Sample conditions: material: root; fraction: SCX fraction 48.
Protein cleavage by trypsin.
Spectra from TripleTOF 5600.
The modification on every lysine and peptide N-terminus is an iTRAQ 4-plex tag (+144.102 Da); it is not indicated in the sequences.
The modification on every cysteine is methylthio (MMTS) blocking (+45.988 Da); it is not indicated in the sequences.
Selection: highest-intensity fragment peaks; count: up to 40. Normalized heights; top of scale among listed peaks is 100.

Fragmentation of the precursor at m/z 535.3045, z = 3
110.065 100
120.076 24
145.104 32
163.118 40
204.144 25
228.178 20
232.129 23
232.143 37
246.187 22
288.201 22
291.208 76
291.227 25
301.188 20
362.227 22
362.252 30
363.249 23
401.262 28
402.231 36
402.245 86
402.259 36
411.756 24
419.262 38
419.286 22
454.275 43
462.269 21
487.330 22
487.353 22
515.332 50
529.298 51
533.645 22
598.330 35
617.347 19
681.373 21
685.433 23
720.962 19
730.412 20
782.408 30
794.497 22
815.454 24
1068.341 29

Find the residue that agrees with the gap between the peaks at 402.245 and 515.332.
With a residue mass of 113.084, leucine or isoleucine (L/I) matches the gap of 113.087.

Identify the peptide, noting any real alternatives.
SIGLIGHTFDQK (99%)

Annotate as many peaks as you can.
y4 (681.373), y5 (782.408), b1 (232.143), b3 (402.245), b4 (515.332), b6 (685.433), b7++ (411.756), b8++ (462.269), y2-H2O (401.262), a1 (204.144), prec-H2O+++ (529.298)

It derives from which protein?
ATP-citrate synthase beta chain protein 1 (ACLB-1, Q9C522), residues 579 to 590; the same sequence is also encoded elsewhere (other genes: 4).

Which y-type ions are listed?
y4 and y5.

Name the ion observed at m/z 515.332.
m/z 515.332: b4, the first 4 residues (SIGL), charge 1+.

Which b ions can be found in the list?
b1, b3, b4, b6, b7 and b8.